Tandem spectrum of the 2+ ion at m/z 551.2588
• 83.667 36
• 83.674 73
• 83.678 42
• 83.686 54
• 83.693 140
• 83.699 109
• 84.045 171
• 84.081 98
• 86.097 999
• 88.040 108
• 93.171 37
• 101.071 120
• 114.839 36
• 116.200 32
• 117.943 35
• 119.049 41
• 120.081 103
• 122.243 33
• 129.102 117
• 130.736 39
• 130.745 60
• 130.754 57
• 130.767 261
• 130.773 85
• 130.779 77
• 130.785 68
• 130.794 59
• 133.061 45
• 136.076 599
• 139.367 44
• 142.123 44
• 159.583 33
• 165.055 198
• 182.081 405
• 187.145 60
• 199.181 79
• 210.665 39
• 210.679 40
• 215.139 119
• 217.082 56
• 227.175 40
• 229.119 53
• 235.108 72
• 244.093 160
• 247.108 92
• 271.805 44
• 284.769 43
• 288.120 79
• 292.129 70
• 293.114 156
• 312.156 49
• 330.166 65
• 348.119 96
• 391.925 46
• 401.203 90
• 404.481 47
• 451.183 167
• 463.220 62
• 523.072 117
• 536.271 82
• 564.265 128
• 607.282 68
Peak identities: 182.08: y1; 215.14: b2; 330.17: b3; 401.20: b4; 564.27: b5; 292.13: y2-H2O; 293.11: y2-NH3; 312.16: b3-H2O; 187.15: a2; 536.27: a5; 288.12: int. TDA; 451.18: int. TDAY; 463.22: int. DAYL; 84.05: imm(Q-NH3); 86.10: imm(L/I); 88.04: imm(D); 101.07: imm(Q); 136.08: imm(Y)
Suggested sequence: ITDAYLDQY
Posterior probability: 99%
Monoisotopic mass: 1100.5026 Da; Mass error: +0.4 ppm; Matched intensity: 53%; Bonds covered: 5 of 8; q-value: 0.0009; Protein's organism: Homo sapiens; Neutral mass: 1100.503 Da; Order not fixed by the main ion series: I1-T2, L6-Q8

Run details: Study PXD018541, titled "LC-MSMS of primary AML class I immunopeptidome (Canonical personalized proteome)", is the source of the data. Sampled organism(s): Homo sapiens. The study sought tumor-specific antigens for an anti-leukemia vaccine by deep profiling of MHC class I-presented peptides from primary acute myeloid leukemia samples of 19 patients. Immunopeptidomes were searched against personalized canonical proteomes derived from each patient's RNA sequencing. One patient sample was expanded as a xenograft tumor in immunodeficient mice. About 98 million thawed leukemic blasts were snap-frozen. MHC class I peptides were immunopurified and analysed by label-free LC-MS/MS on a Q Exactive HF, mostly in two technical replicates per sample. The sample: material: leukemic blasts; clinical group: acute myeloid leukemia; extract: MHC class I peptides. No protease digestion was performed before the peptides were measured. Acquisition was done on Q Exactive HF.